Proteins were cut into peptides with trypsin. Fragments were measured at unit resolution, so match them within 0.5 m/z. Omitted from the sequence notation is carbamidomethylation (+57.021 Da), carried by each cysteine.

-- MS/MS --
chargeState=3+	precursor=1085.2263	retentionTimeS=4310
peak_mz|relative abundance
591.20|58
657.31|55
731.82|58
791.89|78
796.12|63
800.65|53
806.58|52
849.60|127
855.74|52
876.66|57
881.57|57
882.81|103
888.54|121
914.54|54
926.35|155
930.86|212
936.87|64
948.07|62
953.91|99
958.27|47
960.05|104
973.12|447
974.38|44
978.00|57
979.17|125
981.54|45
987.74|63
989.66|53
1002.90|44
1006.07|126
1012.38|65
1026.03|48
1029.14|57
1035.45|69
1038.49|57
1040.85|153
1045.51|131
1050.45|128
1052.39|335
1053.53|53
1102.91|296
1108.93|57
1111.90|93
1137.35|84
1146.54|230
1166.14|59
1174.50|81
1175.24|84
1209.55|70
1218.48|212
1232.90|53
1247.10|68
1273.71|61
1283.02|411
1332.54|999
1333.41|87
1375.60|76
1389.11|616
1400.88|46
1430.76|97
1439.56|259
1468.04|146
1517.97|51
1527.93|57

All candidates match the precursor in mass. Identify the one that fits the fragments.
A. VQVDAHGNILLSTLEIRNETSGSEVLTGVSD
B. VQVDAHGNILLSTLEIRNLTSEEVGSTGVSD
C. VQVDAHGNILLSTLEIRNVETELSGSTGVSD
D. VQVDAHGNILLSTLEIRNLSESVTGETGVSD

Pick A, VQVDAHGNILLSTLEIRNETSGSEVLTGVSD. Looking at matched b and y ions, we get 18 for A, 10 for B, 10 for C and 9 for D.

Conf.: almost certain, 99%
Annotation:
y6 591.20
y11 1050.45
b15^2+ 796.12
b17^2+ +IR 930.86
b18^2+ +N 987.74
b20^2+ +ET 1102.91
b21^2+ +S 1146.54
b22^2+ +G 1174.50
b23^2+ +S 1218.48
b24^2+ +E 1283.02
b25^2+ +V 1332.54
b26^2+ +L 1389.11
b26^3+ 926.35
b27^2+ +T 1439.56
b27^3+ 960.05
b28^2+ +G 1468.04
b21-18^2+ 1137.35
y18^2+ or b27-18^3+ 953.91
b19^2+ or y30^3+ 1052.39